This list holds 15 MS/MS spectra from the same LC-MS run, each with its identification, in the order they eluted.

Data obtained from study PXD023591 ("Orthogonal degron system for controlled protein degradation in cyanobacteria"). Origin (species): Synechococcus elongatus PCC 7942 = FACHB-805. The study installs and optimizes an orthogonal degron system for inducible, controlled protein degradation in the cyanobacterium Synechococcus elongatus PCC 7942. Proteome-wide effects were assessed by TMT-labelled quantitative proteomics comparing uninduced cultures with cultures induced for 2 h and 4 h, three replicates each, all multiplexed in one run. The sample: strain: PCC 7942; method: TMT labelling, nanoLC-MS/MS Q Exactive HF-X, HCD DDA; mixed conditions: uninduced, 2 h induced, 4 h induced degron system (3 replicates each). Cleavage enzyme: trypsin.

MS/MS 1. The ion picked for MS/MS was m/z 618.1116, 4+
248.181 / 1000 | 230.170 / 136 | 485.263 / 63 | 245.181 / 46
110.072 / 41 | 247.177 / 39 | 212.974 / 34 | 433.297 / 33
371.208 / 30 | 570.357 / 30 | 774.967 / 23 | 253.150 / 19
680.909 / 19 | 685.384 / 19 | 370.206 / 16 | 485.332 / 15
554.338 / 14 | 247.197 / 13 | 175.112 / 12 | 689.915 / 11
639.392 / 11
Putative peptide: (tmt)-TK(tmt)PHANIGTIGHVDHGK(tmt) (confidence 90%)
Identified fragments: 110.072 (imm. H); 230.170 (intact tag); 433.297 (y2); 554.338 (b6^2); 570.357 (y3); 639.392 (b8^2); 680.909 (b9-H2O^2); 685.384 (y4); 689.915 (b9^2); 774.967 (b11^2)

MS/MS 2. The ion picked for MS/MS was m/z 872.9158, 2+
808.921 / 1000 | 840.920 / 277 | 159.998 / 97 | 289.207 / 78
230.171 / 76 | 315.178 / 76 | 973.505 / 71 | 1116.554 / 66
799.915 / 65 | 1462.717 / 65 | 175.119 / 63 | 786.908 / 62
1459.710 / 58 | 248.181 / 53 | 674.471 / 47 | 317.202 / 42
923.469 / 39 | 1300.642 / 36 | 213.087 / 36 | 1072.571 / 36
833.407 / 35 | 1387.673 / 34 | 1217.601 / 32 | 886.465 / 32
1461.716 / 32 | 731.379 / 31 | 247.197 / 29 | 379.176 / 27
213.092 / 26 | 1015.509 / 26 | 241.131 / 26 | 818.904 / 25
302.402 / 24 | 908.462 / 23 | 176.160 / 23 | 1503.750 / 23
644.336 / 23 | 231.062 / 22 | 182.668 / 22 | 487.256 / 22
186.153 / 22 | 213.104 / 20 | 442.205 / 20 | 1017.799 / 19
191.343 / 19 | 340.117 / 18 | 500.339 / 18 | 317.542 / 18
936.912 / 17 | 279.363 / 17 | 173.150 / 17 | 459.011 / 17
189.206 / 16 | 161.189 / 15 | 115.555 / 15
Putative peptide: (tmt)-SM(ox)TTELEVTEGM(ox)R (confidence 90%)
Identified fragments: 175.119 (y1); 230.171 (intact tag); 289.207 (a1); 315.178 (y3-CH4SO); 317.202 (b1); 379.176 (y3); 644.336 (y6-CH4SO); 731.379 (b5-CH4SO); 840.920 (precursor-CH4SO^2); 886.465 (y8-CH4SO); 908.462 (b6); 973.505 (b7-CH4SO); 1015.509 (y9-CH4SO); 1072.571 (b8-CH4SO); 1116.554 (y10-CH4SO); 1217.601 (y11-CH4SO)

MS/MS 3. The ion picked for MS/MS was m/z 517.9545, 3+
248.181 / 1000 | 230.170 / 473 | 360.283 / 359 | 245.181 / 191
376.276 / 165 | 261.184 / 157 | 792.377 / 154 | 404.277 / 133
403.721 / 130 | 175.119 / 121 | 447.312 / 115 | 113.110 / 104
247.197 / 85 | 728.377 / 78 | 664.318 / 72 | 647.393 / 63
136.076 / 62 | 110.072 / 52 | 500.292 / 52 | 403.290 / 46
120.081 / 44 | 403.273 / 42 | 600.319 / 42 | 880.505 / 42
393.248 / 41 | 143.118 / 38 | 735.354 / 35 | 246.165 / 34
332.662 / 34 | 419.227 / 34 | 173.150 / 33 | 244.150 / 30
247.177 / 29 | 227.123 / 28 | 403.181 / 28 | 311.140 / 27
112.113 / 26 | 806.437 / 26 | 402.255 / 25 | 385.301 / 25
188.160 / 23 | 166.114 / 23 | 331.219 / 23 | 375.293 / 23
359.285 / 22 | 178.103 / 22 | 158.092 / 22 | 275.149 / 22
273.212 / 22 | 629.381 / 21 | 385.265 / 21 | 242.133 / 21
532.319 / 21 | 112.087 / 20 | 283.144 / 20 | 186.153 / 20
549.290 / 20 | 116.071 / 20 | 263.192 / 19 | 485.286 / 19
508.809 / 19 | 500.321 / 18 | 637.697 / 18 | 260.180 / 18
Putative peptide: (tmt)-TAM(ox)DAGIEAAK(tmt) (confidence 90%)
Identified fragments: 230.170 (intact tag); 331.219 (b1); 376.276 (y1); 402.255 (b2); 447.312 (y2); 549.290 (b3); 600.319 (b4-CH4SO); 629.381 (y4-H2O); 647.393 (y4); 664.318 (b4); 728.377 (b6-CH4SO); 735.354 (b5); 792.377 (b6)

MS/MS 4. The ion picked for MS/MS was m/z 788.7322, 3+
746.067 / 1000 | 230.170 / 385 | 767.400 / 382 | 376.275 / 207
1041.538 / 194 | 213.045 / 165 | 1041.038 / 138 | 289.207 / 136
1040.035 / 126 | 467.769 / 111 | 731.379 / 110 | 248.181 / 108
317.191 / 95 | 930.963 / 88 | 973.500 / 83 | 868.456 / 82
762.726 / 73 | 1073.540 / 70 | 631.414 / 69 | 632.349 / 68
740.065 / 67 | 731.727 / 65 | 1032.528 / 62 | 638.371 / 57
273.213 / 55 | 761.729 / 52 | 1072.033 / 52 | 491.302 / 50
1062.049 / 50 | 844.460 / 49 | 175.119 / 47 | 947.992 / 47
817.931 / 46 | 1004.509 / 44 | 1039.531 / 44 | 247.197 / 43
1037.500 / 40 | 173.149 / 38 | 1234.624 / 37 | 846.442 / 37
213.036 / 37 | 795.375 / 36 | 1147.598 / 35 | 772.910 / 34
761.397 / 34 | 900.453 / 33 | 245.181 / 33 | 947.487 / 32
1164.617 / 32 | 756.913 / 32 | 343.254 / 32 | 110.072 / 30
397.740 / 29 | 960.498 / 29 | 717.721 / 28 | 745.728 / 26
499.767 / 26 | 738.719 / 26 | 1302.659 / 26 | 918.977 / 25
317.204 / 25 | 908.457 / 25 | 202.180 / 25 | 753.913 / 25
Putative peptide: (tmt)-SM(ox)TTELEVTEGM(ox)RFDK(tmt) (confidence 90%)
Identified fragments: 230.170 (intact tag); 289.207 (a1); 317.204 (b1); 376.275 (y1); 397.740 (y4^2); 467.769 (y6-CH4SO^2); 491.302 (y2); 499.767 (y6^2); 638.371 (y3); 731.379 (b5-CH4SO); 767.400 (precursor-CH4SO^3); 795.375 (b5); 844.460 (b6-CH4SO); 868.456 (y13-CH4SO^2); 900.453 (y13^2); 908.457 (b6); 973.500 (b7-CH4SO); 1037.500 (b7); 1164.617 (y8-CH4SO); 1302.659 (b10-CH4SO)

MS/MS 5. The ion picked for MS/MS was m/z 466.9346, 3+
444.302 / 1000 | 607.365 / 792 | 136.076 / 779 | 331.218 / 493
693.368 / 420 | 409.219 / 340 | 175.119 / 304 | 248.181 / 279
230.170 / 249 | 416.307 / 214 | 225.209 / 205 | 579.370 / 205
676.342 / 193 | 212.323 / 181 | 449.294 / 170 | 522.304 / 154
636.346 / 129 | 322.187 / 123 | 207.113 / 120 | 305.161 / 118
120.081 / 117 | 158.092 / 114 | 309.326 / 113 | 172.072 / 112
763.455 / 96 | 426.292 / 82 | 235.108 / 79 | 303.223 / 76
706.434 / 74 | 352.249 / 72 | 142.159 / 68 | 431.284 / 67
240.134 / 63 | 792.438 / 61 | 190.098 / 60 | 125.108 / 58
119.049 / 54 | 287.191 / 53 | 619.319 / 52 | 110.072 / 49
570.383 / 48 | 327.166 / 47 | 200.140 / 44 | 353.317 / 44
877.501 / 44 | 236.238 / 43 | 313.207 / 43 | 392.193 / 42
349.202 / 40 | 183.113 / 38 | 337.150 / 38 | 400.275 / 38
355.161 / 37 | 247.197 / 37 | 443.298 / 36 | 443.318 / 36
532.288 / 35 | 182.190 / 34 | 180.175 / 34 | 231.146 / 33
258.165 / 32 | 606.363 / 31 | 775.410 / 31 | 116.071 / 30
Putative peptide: (tmt)-TIYVGNLSFR (confidence 99%)
Identified fragments: 120.081 (imm. F); 136.076 (imm. Y); 158.092 (y1-NH3); 172.072 (int(GN)); 175.119 (y1); 207.113 (int(SF-CO)); 230.170 (intact tag); 235.108 (int(SF)); 303.223 (a1); 305.161 (y2-NH3); 322.187 (y2); 331.218 (b1); 392.193 (y3-NH3); 409.219 (y3); 416.307 (a2); 426.292 (b2-H2O); 444.302 (b2); 522.304 (y4); 579.370 (a3); 607.365 (b3); 619.319 (y5-NH3); 636.346 (y5); 676.342 (y6-NH3); 693.368 (y6); 706.434 (b4); 763.455 (b5); 775.410 (y7-NH3); 792.438 (y7); 877.501 (b6)

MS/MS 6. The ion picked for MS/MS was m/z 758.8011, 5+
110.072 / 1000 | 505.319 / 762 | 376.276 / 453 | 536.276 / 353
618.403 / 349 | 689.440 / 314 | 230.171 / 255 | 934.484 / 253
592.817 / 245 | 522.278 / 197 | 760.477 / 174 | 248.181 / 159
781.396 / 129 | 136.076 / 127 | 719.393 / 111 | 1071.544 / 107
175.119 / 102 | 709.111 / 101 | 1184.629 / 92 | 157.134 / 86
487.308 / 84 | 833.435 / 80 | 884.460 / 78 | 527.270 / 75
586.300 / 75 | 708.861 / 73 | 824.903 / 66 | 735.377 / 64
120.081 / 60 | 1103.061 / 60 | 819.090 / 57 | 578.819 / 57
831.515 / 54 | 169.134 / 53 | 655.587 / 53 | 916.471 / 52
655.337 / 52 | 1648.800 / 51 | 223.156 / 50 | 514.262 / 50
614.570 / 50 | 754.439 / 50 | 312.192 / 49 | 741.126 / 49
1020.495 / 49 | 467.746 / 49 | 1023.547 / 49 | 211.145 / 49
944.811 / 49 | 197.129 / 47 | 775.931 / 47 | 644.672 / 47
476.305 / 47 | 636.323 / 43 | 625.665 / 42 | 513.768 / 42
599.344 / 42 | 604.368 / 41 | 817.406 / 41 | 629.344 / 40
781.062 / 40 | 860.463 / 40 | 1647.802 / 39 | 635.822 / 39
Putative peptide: (tmt)-FVQDNTHIPVLGHADGIC(cam)HLYVDQAAAIEK(tmt) (confidence 99%)
Identified fragments: 110.072 (imm. H); 120.081 (imm. F); 136.076 (imm. Y); 169.134 (int(PV-CO)); 197.129 (int(PV)); 211.145 (int(IP)); 230.171 (intact tag); 376.276 (y1); 476.305 (b2); 487.308 (y2-H2O); 505.319 (y2); 527.270 (b7-H2O^2); 536.276 (b7^2); 578.819 (y9-NH3^2); 592.817 (b8^2); 604.368 (b3); 618.403 (y3); 689.440 (y4); 719.393 (b4); 735.377 (b18^3); 760.477 (y5); 775.931 (b12^2); 781.062 (b19^3); 831.515 (y6); 833.435 (b5); 916.471 (b6-H2O); 934.484 (b6); 1071.544 (b7); 1184.629 (b8)

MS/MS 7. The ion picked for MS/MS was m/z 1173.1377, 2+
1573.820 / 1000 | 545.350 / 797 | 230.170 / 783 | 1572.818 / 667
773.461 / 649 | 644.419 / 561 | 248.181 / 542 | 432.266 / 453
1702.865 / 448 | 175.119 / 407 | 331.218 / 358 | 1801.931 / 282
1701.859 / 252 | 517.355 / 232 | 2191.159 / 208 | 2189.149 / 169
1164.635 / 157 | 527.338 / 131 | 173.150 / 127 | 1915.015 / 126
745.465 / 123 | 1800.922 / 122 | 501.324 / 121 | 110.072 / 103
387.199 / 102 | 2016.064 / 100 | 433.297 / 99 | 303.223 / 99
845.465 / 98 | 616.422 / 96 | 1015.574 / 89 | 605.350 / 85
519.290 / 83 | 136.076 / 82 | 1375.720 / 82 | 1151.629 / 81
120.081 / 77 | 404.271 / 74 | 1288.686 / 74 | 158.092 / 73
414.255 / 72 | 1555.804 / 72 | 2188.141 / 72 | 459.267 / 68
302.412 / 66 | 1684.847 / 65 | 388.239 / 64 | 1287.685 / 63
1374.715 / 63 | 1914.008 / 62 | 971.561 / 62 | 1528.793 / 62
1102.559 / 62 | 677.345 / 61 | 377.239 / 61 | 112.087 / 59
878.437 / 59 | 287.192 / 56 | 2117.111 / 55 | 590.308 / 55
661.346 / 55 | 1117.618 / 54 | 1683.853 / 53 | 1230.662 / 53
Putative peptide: (tmt)-TTLVEPTSGNTGIALAMAAAAR (confidence 99%)
Identified fragments: 112.087 (imm. R-NH3); 158.092 (y1-NH3); 175.119 (y1); 230.170 (intact tag); 303.223 (a1); 331.218 (b1); 404.271 (a2); 414.255 (b2-H2O); 432.266 (b2); 459.267 (y5); 517.355 (a3); 527.338 (b3-H2O); 545.350 (b3); 590.308 (y6); 616.422 (a4); 644.419 (b4); 661.346 (y7); 745.465 (a5); 773.461 (b5); 845.465 (y9); 971.561 (b7); 1015.574 (y11); 1164.635 (precursor-NH3^2); 1230.662 (y13); 1287.685 (y14); 1288.686 (y14 iso1); 1374.715 (y15); 1375.720 (y15 iso1); 1555.804 (y17-NH3); 1572.818 (y17); 1573.820 (y17 iso1); 1683.853 (y18-H2O); 1684.847 (y18-NH3); 1701.859 (y18); 1702.865 (y18 iso1); 1800.922 (y19); 1914.008 (y20); 1915.015 (y20 iso1)

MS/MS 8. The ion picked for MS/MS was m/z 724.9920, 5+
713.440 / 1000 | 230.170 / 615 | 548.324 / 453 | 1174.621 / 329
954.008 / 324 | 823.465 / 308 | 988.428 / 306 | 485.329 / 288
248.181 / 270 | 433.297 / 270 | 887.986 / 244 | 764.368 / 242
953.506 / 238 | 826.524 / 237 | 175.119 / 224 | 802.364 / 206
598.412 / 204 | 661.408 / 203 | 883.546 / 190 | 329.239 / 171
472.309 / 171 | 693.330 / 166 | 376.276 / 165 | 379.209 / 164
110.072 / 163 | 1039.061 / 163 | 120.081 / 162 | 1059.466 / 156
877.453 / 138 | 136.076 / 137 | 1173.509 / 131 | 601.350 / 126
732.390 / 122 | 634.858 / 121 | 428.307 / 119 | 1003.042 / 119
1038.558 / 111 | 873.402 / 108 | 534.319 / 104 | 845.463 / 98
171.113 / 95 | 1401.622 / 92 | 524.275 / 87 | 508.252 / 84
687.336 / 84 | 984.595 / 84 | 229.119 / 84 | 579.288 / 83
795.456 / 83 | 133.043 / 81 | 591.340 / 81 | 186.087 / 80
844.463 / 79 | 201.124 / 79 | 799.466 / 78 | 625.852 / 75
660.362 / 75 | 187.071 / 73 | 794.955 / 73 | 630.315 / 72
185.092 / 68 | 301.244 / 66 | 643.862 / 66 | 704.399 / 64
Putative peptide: (tmt)-VVGIDLGTTNSC(cam)VAVMEGGK(tmt)PTVIANAEGFR (confidence 99%)
Identified fragments: 120.081 (imm. F); 133.043 (imm. C(cam)); 171.113 (int(GI)); 175.119 (y1); 186.087 (int(AN)); 187.071 (int(EG)); 201.124 (int(TV)); 229.119 (int(ID)); 230.170 (intact tag); 301.244 (a1); 329.239 (b1); 379.209 (y3); 428.307 (b2); 472.309 (int(GGK(tmt))); 485.329 (b3); 508.252 (y4); 579.288 (y5); 598.412 (b4); 601.350 (int(EGGK(tmt))); 693.330 (y6); 713.440 (b5); 764.368 (y7); 794.955 (y13^2); 795.456 (y13^2 iso1); 823.465 (y14^2); 826.524 (b6); 877.453 (y8); 883.546 (b7); 887.986 (y15^2); 953.506 (y16^2); 954.008 (y16^2 iso1); 984.595 (b8); 1003.042 (y17^2); 1038.558 (y18^2); 1039.061 (y18^2 iso1); 1174.621 (y11)

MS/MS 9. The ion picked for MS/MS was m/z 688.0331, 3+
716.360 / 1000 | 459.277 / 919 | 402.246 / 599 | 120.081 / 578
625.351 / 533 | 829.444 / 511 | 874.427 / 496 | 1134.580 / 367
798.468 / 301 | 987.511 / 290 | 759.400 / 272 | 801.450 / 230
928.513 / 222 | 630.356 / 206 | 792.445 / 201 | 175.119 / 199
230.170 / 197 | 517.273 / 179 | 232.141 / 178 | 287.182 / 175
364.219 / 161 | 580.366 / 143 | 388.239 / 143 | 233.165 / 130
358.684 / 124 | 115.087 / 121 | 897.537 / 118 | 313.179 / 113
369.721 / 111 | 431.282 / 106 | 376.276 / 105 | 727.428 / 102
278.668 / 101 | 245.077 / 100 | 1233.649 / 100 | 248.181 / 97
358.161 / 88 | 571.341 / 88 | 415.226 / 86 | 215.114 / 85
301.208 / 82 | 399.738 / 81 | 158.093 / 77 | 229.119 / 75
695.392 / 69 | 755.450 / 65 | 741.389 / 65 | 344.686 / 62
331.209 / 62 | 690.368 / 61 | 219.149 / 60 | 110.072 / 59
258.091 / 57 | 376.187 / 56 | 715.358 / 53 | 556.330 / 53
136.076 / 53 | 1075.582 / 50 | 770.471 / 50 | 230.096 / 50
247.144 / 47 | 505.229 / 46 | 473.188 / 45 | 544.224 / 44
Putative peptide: (tmt)-ASAPC(cam)IVFIDEIDAVGR (confidence 99%)
Identified fragments: 120.081 (imm. F); 158.093 (y1-NH3); 175.119 (y1); 215.114 (y2-NH3); 219.149 (int(VF-CO)); 229.119 (int(ID)); 230.096 (int(PC(cam)-CO)); 230.170 (intact tag); 232.141 (y2); 245.077 (int(DE)); 247.144 (int(VF)); 258.091 (int(PC(cam))); 301.208 (b1); 331.209 (y3); 358.161 (int(IDE)); 376.187 (int(FID)); 388.239 (b2); 402.246 (y4); 431.282 (a3); 459.277 (b3); 473.188 (int(DEID)); 505.229 (int(FIDE)); 517.273 (y5); 556.330 (b4); 630.356 (y6); 716.360 (b5); 741.389 (y7-H2O); 759.400 (y7); 801.450 (a6); 829.444 (b6); 874.427 (y8); 928.513 (b7); 987.511 (y9); 1075.582 (b8); 1134.580 (y10); 1233.649 (y11)

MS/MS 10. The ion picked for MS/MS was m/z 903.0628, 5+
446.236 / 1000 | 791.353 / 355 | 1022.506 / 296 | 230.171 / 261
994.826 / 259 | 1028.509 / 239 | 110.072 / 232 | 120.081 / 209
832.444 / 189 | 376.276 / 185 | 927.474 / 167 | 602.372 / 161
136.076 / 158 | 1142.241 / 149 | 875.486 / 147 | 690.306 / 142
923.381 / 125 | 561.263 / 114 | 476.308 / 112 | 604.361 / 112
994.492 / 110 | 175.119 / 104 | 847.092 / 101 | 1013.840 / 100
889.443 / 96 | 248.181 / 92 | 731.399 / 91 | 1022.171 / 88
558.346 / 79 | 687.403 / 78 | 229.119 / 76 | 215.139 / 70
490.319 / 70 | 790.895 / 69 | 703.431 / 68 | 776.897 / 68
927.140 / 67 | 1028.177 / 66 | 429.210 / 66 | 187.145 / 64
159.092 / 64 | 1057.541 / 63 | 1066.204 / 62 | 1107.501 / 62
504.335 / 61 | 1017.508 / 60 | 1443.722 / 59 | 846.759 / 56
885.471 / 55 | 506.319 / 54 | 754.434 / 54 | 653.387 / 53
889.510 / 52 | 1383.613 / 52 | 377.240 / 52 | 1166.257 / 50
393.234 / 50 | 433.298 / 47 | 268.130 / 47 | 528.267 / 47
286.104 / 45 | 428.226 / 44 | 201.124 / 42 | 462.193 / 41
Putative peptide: (tmt)-YLFTSESVTEGHPDK(tmt)IC(cam)DQISDTILDALLTEDPSSR (confidence 99%)
Identified fragments: 110.072 (imm. H); 120.081 (imm. F); 136.076 (imm. Y); 175.119 (y1); 187.145 (int(TI-CO)); 201.124 (int(VT)); 215.139 (int(TI)); 229.119 (int(LD)); 230.171 (intact tag); 393.234 (b1); 428.226 (y4-H2O); 429.210 (y4-NH3); 446.236 (y4); 506.319 (b2); 561.263 (y5); 653.387 (b3); 690.306 (y6); 754.434 (b4); 790.895 (b12^2); 791.353 (y7); 846.759 (b18^3); 847.092 (b18^3 iso1); 889.443 (b19^3); 927.140 (b20^3); 927.474 (b20^3 iso1); 994.492 (b22^3); 994.826 (b22^3 iso1); 1028.177 (b23^3); 1057.541 (b7); 1443.722 (b11)

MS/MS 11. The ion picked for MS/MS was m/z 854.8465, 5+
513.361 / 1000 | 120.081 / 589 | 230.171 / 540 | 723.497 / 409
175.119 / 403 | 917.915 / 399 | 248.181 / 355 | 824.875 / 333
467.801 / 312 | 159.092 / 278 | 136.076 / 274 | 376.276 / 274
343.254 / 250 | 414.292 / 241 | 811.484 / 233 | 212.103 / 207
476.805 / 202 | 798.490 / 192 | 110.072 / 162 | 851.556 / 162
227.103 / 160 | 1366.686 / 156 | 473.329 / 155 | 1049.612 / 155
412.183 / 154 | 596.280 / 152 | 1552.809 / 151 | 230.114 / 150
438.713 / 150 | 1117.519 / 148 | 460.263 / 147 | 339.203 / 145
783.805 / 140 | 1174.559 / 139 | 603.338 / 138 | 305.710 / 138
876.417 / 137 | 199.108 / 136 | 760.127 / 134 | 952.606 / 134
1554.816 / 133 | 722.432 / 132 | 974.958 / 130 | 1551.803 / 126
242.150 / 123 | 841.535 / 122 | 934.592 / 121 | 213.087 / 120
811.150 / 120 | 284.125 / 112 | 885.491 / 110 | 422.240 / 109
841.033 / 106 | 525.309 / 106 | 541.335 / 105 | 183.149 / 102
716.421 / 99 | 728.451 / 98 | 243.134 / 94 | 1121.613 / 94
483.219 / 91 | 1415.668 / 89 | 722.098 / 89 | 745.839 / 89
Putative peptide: (tmt)-LAVPLQTFLQTPEGQALGTQIWGTSPDSIDTAEDRER (confidence 90%)
Identified fragments: 120.081 (imm. F); 159.092 (imm. W); 175.119 (y1); 199.108 (int(TP)); 212.103 (int(QT-H2O)); 213.087 (int(PD)); 227.103 (int(PE)); 230.114 (int(QT)); 230.171 (intact tag); 242.150 (int(LQ)); 284.125 (int(PEG)); 339.203 (int(PLQ)); 343.254 (b1); 412.183 (int(PEGQ)); 414.292 (b2); 438.713 (y7^2); 460.263 (y3); 483.219 (int(PEGQA)); 513.361 (b3); 596.280 (y10^2); 723.497 (b5); 745.839 (y13^2); 824.875 (y15^2); 851.556 (b6); 876.417 (y7); 917.915 (y16^2); 934.592 (b7-H2O); 952.606 (b7); 1117.519 (y20^2)

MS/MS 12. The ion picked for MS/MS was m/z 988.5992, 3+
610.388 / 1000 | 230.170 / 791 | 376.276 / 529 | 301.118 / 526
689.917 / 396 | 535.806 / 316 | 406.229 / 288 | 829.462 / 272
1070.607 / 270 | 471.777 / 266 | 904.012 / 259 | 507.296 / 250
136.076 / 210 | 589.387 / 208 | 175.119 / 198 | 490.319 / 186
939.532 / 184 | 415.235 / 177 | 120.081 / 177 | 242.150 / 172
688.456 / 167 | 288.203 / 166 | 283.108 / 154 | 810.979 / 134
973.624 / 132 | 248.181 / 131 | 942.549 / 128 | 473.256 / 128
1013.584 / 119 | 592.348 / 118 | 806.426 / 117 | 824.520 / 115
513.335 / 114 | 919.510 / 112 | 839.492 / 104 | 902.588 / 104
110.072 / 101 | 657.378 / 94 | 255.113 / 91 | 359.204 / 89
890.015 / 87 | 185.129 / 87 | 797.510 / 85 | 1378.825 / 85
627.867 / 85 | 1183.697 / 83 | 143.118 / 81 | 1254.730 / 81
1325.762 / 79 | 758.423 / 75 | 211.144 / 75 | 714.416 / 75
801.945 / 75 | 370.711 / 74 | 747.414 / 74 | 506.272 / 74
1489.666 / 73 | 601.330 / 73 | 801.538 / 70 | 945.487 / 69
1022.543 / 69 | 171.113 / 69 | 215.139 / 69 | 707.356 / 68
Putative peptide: (tmt)-AGRPLLIIAEDIEGEALATLVVNK(tmt) (confidence 90%)
Identified fragments: 230.170 (intact tag); 376.276 (y1); 490.319 (y2); 589.387 (y3); 688.456 (y4); 689.917 (b11^2); 801.538 (y5); 810.979 (b13^2); 839.492 (b14^2); 902.588 (y6); 904.012 (b15^2); 939.532 (b16^2); 973.624 (y7); 1378.825 (b11)

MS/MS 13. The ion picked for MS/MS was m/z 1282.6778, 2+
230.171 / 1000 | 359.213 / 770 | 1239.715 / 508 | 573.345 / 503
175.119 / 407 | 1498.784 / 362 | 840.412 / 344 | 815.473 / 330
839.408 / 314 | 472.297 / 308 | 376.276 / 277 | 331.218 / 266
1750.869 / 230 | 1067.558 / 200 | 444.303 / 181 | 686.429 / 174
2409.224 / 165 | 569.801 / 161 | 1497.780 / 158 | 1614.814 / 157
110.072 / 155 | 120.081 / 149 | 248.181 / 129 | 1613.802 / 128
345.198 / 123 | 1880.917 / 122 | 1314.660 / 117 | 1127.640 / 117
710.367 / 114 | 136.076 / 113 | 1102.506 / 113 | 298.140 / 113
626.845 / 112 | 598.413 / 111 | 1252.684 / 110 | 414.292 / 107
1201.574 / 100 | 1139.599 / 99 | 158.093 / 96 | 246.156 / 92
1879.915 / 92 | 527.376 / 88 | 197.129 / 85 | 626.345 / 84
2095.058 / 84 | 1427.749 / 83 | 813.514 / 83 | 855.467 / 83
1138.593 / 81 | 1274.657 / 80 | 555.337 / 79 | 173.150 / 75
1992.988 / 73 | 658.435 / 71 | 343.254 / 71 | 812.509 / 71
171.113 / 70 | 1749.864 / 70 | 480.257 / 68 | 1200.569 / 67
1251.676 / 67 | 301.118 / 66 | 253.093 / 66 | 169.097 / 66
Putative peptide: (tmt)-EITLEHDALLVFDEVMTGFR (confidence 90%)
Identified fragments: 110.072 (imm. H); 120.081 (imm. F); 158.093 (y1-NH3); 175.119 (y1); 230.171 (intact tag); 253.093 (int(HD)); 331.218 (a1); 359.213 (b1); 444.303 (a2); 472.297 (b2); 480.257 (y4); 555.337 (b3-H2O); 573.345 (b3); 658.435 (a4); 686.429 (b4); 710.367 (y6); 815.473 (b5); 839.408 (y7); 1067.558 (b7); 1138.593 (b8); 1139.599 (b8 iso1); 1200.569 (y10); 1201.574 (y10 iso1); 1251.676 (b9); 1497.780 (y13); 1749.864 (y15)

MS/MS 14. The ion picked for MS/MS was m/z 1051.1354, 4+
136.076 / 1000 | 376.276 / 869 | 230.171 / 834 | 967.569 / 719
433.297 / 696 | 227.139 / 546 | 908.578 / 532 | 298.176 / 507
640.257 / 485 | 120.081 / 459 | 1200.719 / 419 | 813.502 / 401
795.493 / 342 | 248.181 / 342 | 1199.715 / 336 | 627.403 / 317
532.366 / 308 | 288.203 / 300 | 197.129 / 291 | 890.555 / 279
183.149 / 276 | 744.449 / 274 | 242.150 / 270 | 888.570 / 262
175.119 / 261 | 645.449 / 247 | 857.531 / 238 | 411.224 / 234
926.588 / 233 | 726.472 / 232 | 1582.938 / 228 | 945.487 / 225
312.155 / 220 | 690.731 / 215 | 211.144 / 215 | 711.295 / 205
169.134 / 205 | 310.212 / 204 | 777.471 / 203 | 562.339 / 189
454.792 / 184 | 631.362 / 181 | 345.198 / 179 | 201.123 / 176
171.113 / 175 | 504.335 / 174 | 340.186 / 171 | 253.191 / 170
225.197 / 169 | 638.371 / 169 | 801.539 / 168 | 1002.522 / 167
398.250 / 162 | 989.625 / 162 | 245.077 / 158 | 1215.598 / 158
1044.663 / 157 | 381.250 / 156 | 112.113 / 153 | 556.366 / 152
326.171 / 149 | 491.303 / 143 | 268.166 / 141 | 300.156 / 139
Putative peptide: (tmt)-AIAAAVSIPVIASGGVGSLTDLLSLLPLEAQGVSGVIVGK(tmt) (confidence 90%)
Identified fragments: 230.171 (intact tag); 242.150 (int(AAV)); 298.176 (int(SIP)); 310.212 (int(IPV)); 340.186 (int(PLE)); 376.276 (y1); 381.250 (int(PVIA)); 411.224 (int(PLEA)); 433.297 (y2); 532.366 (y3); 556.366 (b4); 627.403 (b5); 645.449 (y4); 726.472 (b6); 795.493 (b7-H2O); 801.539 (y6); 813.502 (b7); 888.570 (y7); 908.578 (b8-H2O); 926.588 (b8); 1044.663 (y9); 1582.938 (y14)

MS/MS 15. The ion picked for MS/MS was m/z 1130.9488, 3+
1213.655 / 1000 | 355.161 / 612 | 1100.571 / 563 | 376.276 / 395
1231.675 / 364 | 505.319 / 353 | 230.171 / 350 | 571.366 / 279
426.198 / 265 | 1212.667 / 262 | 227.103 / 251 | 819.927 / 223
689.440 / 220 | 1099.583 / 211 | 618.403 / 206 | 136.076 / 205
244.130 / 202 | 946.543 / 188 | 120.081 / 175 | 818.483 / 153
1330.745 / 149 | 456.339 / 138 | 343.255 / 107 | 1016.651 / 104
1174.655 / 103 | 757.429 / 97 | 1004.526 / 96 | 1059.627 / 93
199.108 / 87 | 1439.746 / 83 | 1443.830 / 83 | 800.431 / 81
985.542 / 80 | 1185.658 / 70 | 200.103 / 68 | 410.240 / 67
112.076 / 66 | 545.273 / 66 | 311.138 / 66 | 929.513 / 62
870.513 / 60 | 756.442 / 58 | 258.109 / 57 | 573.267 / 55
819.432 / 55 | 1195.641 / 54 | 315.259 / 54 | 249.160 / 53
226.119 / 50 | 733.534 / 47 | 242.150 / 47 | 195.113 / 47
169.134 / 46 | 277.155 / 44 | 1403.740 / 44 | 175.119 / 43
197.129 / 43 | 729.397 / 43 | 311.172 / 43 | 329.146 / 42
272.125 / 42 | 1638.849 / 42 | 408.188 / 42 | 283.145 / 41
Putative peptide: (tmt)-ILNGELDDLPEQAFYLVGDIQEAIEK(tmt) (confidence 99%)
Identified fragments: 120.081 (imm. F); 136.076 (imm. Y); 199.108 (int(PE-CO)); 200.103 (int(QA)); 227.103 (int(PE)); 230.171 (intact tag); 242.150 (int(IQ)); 249.160 (int(YL-CO)); 258.109 (int(EQ)); 272.125 (int(VGD)); 277.155 (int(YL)); 283.145 (int(FY-CO)); 311.138 (int(FY)); 315.259 (a1); 329.146 (int(EQA)); 343.255 (b1); 355.161 (int(PEQ)); 376.276 (y1); 426.198 (int(PEQA)); 456.339 (b2); 505.319 (y2); 573.267 (int(PEQAF)); 618.403 (y3); 689.440 (y4); 756.442 (b5); 818.483 (y5); 929.513 (y6-NH3); 946.543 (y6); 1059.627 (y7); 1099.583 (b8); 1174.655 (y8); 1195.641 (b9-NH3); 1212.667 (b9); 1213.655 (y9-H2O); 1231.675 (y9); 1330.745 (y10); 1443.830 (y11)